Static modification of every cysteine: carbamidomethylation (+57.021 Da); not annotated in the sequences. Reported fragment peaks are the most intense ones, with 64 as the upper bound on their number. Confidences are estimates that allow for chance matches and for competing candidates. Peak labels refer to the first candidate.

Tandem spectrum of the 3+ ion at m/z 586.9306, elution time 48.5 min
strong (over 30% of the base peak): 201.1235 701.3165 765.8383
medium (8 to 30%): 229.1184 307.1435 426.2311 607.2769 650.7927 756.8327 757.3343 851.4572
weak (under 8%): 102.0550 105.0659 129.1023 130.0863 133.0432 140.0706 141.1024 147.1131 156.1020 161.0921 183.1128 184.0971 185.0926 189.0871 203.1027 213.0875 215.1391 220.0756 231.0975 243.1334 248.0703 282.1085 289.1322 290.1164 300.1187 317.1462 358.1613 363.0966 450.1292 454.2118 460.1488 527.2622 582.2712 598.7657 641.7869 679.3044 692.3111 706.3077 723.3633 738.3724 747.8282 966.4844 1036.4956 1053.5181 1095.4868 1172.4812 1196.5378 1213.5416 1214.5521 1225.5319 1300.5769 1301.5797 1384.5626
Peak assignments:
m/z 102.0550: E immonium
m/z 129.1023: y1-H2O
m/z 130.0863: y1-NH3
m/z 133.0432: C(cam) immonium
m/z 147.1131: y1
m/z 161.0921: internal TS-CO
m/z 189.0871: internal TS
m/z 201.1235: a2
m/z 203.1027: internal ET-CO
m/z 213.0875: internal ET-H2O
m/z 215.1391: internal LE-CO
m/z 220.0756: internal SC-CO
m/z 229.1184: b2
m/z 231.0975: internal ET
m/z 243.1334: internal LE
m/z 248.0703: internal SC
m/z 289.1322: y2-H2O
m/z 290.1164: y2-NH3
m/z 307.1435: y2
m/z 358.1613: b3
m/z 363.0966: internal CSD
m/z 426.2311: y6 2+
m/z 450.1292: internal SCSD
m/z 454.2118: y3
m/z 527.2622: y8 2+
m/z 582.2712: y4
m/z 598.7657: y9-NH3 2+
m/z 607.2769: y9 2+
m/z 641.7869: y10-H2O 2+
m/z 650.7927: y10 2+
m/z 692.3111: y11-H2O 2+
m/z 701.3165: y11 2+
m/z 738.3724: y5
m/z 756.8327: y12-H2O 2+
m/z 757.3343: y12-H2O 2+ isotope
m/z 765.8383: y12 2+
m/z 851.4572: y6
m/z 966.4844: y7
m/z 1036.4956: y8-NH3
m/z 1053.5181: y8
m/z 1213.5416: y9
m/z 1214.5521: y9 isotope
m/z 1300.5769: y10
Suggested sequence: DLETSCSDIRQFCK (prob. 99%)
Elemental formula: C71H115N21O27S2
Calculated mass: 1757.7713 Da
Precursor mass error: -0.7 ppm
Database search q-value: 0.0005

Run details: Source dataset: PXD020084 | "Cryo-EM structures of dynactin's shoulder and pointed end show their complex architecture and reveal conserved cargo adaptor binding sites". The sample analysed here came from Homo sapiens. The sample: run type: fraction series; material: purified dynactin complex from brain; treatment: BS3 crosslinking; dose: 1.5 mM BS3; time: 2 hours crosslinking at 4 °C; extract: strong cation exchange crosslink enrichment; fraction: SCX fractions 16-17. Digestion protease: trypsin. Instrument used: Orbitrap Fusion Lumos.